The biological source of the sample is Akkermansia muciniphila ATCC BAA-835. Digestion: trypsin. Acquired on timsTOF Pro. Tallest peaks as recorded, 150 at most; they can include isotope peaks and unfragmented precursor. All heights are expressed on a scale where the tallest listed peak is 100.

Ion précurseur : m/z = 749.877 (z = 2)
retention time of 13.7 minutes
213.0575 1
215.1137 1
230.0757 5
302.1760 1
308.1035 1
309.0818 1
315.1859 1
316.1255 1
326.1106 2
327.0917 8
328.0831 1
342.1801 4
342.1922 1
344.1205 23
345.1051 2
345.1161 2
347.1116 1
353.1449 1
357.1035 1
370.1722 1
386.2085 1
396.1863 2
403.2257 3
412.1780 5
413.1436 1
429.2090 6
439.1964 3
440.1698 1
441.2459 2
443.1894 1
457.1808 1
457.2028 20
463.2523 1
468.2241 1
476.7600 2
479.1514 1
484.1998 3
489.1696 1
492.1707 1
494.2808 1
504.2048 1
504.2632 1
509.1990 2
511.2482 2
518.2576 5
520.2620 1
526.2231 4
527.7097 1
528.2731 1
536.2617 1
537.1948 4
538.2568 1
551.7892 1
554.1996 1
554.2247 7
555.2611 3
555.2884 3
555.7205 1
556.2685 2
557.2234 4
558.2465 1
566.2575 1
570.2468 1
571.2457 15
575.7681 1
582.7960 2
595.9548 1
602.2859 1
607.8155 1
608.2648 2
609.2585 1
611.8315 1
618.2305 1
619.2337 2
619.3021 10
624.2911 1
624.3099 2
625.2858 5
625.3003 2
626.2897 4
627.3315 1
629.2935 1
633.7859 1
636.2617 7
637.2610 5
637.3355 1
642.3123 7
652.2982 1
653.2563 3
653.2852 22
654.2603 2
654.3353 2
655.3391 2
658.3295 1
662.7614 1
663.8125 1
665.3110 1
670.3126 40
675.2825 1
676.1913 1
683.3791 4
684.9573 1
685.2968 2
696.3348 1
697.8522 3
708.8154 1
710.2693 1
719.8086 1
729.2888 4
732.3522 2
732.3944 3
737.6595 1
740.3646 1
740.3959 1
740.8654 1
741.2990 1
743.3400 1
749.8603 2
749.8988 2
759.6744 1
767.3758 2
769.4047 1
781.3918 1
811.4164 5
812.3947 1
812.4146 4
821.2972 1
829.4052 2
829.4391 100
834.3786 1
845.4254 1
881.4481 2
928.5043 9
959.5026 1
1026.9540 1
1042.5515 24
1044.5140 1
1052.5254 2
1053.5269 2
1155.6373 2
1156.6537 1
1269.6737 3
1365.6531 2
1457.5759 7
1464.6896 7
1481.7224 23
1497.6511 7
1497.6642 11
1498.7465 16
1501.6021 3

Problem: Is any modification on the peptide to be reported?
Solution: No.

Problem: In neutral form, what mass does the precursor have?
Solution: 1497.739 Da = 2 × (m/z − 1.00728).

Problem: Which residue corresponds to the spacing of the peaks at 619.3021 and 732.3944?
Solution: The observed gap, 113.0923, agrees with the residue mass of leucine or isoleucine (L/I), 113.0841.

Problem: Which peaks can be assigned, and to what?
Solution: y7 = 829.44; b6 = 670.31; y9 = 1042.55; b3 = 344.12; b6-NH3 = 653.29; b4 = 457.20; parent = 1498.75; b5 = 571.25; y5 = 619.30; y8 = 928.50; b3-NH3 = 327.09; b5-NH3 = 554.22; a4 = 429.21; y4 = 518.26; y7-H2O = 811.42; b2 = 230.08; y7-H2O M+1 = 812.41; y11 = 1269.67; y3 = 403.23; y6 = 732.39; b4-H2O = 439.20; internal-NINV = 441.25; b7 = 767.38; b3-H2O = 326.11; y10 = 1155.64; a3 = 316.13; b6-H2O = 652.30; b4-NH3 = 440.17; parent-H2O++ = 740.87; y3-NH3 = 386.21; y5-NH3 = 602.29

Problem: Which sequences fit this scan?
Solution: DNNINVPLTDQQK [firm, 99%]